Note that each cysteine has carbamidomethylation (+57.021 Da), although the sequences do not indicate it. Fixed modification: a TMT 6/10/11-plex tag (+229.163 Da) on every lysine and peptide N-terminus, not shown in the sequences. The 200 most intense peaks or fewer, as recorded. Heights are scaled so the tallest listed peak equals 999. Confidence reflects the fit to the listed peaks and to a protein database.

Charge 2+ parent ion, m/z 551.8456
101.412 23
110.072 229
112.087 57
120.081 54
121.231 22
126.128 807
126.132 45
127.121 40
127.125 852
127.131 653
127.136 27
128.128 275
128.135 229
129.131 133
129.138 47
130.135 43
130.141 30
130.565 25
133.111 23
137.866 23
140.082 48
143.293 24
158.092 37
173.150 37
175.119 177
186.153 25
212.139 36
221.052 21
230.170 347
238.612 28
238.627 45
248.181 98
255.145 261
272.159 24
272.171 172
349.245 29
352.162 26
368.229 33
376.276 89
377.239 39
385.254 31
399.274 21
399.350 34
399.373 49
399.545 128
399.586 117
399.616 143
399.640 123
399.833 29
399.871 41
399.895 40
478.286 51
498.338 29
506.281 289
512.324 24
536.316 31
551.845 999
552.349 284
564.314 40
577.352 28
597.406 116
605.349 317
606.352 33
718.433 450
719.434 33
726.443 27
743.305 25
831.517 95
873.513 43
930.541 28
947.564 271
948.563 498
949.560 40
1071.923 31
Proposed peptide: FEVILPR
Estimated probability: 99%
Modifications: only the fixed ones | Chemical formula: C50[13C]4H88N11[15N]O12 | Calculated monoisotopic mass: 1101.6749 Da | Error: +1.6 ppm | Share of listed intensity explained: 73% | Bonds covered: 6 of 6 | Observed mass: 1101.677 Da
Fragment annotation:
551.845  parent^2+
127.125  reporter ion
126.128  reporter ion
127.131  reporter ion
718.433  b4
230.170  cleaved tag
605.349  b3
506.281  b2
552.349  parent^2+ isotope
128.128  reporter ion
255.145  y2-NH3
128.135  reporter ion
175.119  y1
272.171  y2
129.131  reporter ion
597.406  y5
831.517  b5
112.087  immonium R-NH3
120.081  immonium F
478.286  a2
129.138  reporter ion
126.132  reporter ion
130.135  reporter ion
127.121  reporter ion
377.239  b1
158.092  y1-NH3
719.434  b4 isotope
606.352  b3 isotope
368.229  y3-NH3
385.254  y3
130.141  reporter ion
498.338  y4
349.245  a1
577.352  a3
127.136  reporter ion
726.443  y6

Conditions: Species of origin: Rattus norvegicus. Enzyme used for proteolysis: trypsin. The instrument was Q Exactive, and the fragmentation method was HCD.